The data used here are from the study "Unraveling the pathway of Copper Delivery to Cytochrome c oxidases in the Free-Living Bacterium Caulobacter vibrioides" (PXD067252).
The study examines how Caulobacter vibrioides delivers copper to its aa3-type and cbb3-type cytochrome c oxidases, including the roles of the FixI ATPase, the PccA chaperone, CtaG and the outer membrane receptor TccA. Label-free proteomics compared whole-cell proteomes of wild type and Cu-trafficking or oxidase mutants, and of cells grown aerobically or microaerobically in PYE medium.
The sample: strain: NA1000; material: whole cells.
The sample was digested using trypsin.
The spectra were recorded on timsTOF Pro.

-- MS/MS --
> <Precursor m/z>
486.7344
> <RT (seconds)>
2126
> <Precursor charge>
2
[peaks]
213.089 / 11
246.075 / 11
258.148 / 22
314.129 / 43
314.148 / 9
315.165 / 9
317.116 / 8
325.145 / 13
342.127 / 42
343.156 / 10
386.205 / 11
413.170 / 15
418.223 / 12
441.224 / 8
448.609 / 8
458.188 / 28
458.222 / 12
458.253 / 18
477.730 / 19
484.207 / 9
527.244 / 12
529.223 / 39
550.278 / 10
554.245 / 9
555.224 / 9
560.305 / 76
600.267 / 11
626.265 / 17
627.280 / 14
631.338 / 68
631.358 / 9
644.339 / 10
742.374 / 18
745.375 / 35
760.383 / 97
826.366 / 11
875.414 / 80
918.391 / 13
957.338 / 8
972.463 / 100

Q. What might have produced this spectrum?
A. PDEAAAAAEK
Estimated confidence: 0.99

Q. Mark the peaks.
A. 972.463 = parent | 760.383 = y8 | 875.414 = y9 | 560.305 = y6 | 631.338 = y7 | 314.129 = a3 | 342.127 = b3 | 258.148 = y2-H2O | 477.730 = parent-H2O++ | 742.374 = y8-H2O | 413.170 = b4 | 418.223 = y4 | 213.089 = b2 | 826.366 = b9 | 484.207 = b5

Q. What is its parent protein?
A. Succinate--CoA ligase [ADP-forming] subunit beta (sucC, B8GYZ1), residues 28 to 37.